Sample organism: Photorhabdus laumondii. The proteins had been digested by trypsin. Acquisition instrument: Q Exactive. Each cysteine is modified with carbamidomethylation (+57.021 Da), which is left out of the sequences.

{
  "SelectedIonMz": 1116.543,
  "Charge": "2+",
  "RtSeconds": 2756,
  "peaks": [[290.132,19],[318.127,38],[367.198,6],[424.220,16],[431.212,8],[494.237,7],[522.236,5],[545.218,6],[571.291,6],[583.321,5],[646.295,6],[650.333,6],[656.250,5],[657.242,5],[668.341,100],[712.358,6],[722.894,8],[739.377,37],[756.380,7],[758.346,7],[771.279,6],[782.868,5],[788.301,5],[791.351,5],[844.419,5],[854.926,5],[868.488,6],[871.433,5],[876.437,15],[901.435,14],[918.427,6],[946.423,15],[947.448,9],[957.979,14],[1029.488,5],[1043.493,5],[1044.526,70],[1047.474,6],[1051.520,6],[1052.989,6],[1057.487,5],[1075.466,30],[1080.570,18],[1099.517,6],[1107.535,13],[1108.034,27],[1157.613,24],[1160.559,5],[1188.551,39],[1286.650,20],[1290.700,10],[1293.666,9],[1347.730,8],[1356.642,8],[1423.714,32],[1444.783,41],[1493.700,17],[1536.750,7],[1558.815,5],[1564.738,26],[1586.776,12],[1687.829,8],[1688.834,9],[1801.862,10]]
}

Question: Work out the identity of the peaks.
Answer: 367.198 is y3 +GYK, 424.220 is y4 +G, 571.291 is y5 +F, 668.341 is y6 +P, 739.377 is y7 +A, 876.437 is y8 +H, 1044.526 is y10 +PA, 1157.613 is y11 +L, 1286.650 is y12 +E, 1423.714 is y13 +H, 712.358 is y13 2+, 1586.776 is y14 +Y, 1687.829 is y15 +T, 844.419 is y15 2+, 1801.862 is y16 +N, 901.435 is y16 2+, 957.979 is y17 2+ +I, 318.127 is b2 +MW, 431.212 is b3 +I, 946.423 is b7, 1075.466 is b8 +E, 1188.551 is b9 +L, 1356.642 is b11 +PA, 1493.700 is b12 +H, 1564.738 is b13 +A, 782.868 is b13 2+, 1043.493 is b18 2+, 791.351 is b6-H2O, 290.132 is a2, 918.427 is a7, 1047.474 is a8, 1160.559 is a9, 1536.750 is a13, 1107.535 is parent-H2O 2+, 1108.034 is parent-NH3 2+, 522.236 is int PFGGY, 1688.834 is y15 isotope

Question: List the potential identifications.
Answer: MWINTYHELPAHAPFGGYK - confident, 99%
Probably co-isolated: DVDNTENPGPLPDSVVAHLDK, 2+, precursor 1116.54. Ions: 545.218 is b5, 583.321 is y5, 788.301 is b7, 868.488 is y8, 1080.570 is y10, 1290.700 is y12, 1347.730 is y13, 1444.783 is y14, 1558.815 is y15